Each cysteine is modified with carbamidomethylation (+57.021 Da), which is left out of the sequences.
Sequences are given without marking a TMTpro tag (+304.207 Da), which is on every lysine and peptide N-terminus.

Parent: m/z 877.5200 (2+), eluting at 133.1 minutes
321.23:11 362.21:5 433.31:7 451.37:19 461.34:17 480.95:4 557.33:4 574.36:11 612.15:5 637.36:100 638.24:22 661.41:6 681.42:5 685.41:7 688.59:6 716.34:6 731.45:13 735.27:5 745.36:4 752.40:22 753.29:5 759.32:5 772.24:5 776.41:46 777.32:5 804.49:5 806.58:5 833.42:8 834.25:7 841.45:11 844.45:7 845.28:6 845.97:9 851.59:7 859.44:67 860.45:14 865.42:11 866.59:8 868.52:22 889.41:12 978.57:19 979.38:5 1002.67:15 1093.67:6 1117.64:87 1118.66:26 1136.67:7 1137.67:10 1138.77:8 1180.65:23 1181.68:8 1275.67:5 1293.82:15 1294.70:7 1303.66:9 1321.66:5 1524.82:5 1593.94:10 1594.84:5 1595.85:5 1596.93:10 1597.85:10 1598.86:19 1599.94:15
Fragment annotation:
451.37 y1
637.36 y2
752.40 y3
865.42 y4
978.57 y5
1093.67 y6
1180.65 y7
1293.82 y8
362.21 b1
461.34 b2
574.36 b3
661.41 b4
776.41 b5
889.41 b6
1002.67 b7
1117.64 b8
1303.66 b9
557.33 b3-17
868.52 precursor-18^2
638.24 y2 13C
753.29 y3 13C
777.32 b5 13C
866.59 y4 13C
979.38 y5 13C
1118.66 b8 13C
1181.68 y7 13C
1294.70 y8 13C
Sequence: GVISDILDWK
Posterior probability: 99%
Mods: only the fixed ones | Elemental formula: C69[13C]14H134N14[15N]4O22 | Matched intensity: 61% | Source protein: Acetyl-CoA carboxylase 1 (ACACA, Q13085) | Location: 2200-2209 | Observed mass: 1753.025 Da | Order not fixed by the main ion series: none

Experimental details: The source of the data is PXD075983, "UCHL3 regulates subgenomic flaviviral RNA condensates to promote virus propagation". Source organism: Homo sapiens. Conditions of this sample: strain: HEK293; material: streptavidin pulldown of cell lysate; extract: biotinylated proteins (BASU proximity labelling, streptavidin enrichment); mixed conditions: ZIKV sfRNA-BoxB or control RNA motif, Zika virus or mock infection. The digest was prepared with trypsin. Instrument used: Q Exactive HF. Fragmentation used: CID. MS2 resolution: low (0.5 m/z tolerance).